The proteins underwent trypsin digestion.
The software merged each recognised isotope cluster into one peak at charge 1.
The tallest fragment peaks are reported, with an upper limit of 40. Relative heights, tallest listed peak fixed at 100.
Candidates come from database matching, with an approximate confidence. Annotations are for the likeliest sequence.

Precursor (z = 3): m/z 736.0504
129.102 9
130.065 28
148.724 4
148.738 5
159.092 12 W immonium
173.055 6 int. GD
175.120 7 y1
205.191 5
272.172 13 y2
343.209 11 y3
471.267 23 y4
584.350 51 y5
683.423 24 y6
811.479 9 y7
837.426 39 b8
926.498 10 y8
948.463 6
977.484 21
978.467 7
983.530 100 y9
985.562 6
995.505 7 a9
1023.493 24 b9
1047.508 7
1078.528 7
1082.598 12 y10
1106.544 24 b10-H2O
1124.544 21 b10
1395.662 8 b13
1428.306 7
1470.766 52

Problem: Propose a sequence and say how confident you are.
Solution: ANPRPTAEWTVGDQVLQAPR [high, 99%]

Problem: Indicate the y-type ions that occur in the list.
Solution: y1, y2, y3, y4, y5, y6, y7, y8, y9 and y10.

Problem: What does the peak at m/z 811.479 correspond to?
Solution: m/z 811.479, ion y7, the last 7 residues (QVLQAPR), charge 1+.